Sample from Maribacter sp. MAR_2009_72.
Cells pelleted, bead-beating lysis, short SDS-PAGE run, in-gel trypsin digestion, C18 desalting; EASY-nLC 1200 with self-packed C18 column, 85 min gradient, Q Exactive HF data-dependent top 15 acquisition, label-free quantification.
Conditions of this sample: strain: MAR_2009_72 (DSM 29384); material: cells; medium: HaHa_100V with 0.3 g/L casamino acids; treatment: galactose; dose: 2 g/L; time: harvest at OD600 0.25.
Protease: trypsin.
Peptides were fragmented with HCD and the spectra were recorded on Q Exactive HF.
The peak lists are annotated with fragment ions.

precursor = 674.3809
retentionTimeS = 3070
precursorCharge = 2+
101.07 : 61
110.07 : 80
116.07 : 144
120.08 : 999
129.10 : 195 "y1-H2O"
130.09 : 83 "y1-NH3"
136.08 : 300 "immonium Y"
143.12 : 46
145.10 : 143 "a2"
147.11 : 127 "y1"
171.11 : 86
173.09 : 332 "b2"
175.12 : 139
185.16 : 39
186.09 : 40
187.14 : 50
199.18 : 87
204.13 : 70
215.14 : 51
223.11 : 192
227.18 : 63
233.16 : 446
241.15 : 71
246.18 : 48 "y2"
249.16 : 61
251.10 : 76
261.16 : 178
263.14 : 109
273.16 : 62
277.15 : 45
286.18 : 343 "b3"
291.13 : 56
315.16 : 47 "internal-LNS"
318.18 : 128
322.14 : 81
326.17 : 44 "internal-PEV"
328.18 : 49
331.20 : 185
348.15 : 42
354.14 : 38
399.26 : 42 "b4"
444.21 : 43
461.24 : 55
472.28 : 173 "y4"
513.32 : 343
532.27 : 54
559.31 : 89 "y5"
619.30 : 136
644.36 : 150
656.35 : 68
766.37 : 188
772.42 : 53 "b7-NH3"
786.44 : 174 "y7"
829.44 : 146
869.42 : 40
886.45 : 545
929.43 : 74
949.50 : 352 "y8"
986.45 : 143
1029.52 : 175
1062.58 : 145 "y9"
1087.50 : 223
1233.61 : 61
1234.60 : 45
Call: TALLYLNSPEVK - 99%
Modified residues: none
Chemical formula: C62H102N14O19
Monoisotopic mass: 1346.7446 Da
Error: +2.0 ppm
Cleavages seen: 8 of 11
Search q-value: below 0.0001
Precursor neutral mass: 1346.747 Da
Stretches of unproven order: T1-A2, L6-N7, P9-E10
Probably co-isolated: FLTGYFSAQEGK/2 at m/z 674.33, with 204.13 = y2 | 261.16 = b2 | 461.24 = y4 | 532.27 = y5 | 619.30 = y6 | 766.37 = y7 | 929.43 = y8 | 986.45 = y9 | 1087.50 = y10